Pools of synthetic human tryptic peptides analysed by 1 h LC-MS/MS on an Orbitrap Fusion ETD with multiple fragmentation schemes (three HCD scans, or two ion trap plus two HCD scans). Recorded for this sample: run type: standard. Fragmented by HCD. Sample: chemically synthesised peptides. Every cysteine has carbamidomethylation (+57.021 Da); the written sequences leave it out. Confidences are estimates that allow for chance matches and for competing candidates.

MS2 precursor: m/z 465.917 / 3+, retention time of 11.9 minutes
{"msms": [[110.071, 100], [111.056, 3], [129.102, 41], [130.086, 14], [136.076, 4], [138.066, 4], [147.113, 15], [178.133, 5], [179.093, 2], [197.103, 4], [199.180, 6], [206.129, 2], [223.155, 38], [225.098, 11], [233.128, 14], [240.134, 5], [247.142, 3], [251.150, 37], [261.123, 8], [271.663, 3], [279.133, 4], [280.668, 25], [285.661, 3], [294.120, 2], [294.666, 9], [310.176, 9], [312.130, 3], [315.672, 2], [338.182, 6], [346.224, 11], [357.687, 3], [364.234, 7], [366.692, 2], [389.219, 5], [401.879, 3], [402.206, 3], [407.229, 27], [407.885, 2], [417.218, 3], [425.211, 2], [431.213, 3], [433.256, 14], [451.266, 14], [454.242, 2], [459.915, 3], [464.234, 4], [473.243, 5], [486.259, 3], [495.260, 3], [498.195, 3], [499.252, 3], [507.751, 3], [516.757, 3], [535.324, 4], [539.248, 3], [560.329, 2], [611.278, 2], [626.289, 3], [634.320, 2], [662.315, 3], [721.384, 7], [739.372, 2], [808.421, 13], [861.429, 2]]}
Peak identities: 147.11 [y1 +K]; 310.18 [y2 +Y]; 407.23 [y3 +P]; 535.32 [y4 +K]; 721.38 [y6 +GE]; 808.42 [y7 +S]; 473.24 [y8 2+ +H]; 516.76 [y9 2+ +S]; 251.15 [b2 +HL]; 364.23 [b3 +I]; 451.27 [b4 +S]; 294.67 [b5 2+ +H]; 338.18 [b6 2+ +S]; 366.69 [b7 2+ +G]; 861.43 [b8 +E]; 431.21 [b8 2+]; 495.26 [b9 2+ +K]; 129.10 [y1-H2O]; 130.09 [y1-NH3]; 389.22 [y3-H2O]; 464.23 [y8-H2O 2+]; 507.75 [y9-H2O 2+]; 346.22 [b3-H2O]; 433.26 [b4-H2O]; 285.66 [b5-H2O 2+]; 357.69 [b7-H2O 2+]; 486.26 [b9-H2O 2+]; 223.16 [a2]; 459.92 [prec-H2O 3+]; 197.10 [int(SH-CO)]; 225.10 [int(SH)]; 233.13 [int(PY-CO)]; 261.12 [int(PY)]; 294.12 [int(SHS-H2O)]; 312.13 [int(SHS)]; 425.21 [int(ISHS)]; 110.07 [immonium H]; 136.08 [immonium Y]
Top hit: HLISHSGEKPYK (prob. 0.99)
PTMs: none | Molecular formula: C63H98N18O18 | Calculated monoisotopic mass: 1394.7306 Da | Backbone bonds with an ion: 10 of 11 | Observed mass: 1394.729 Da | Residues the ladder does not order: H1-L2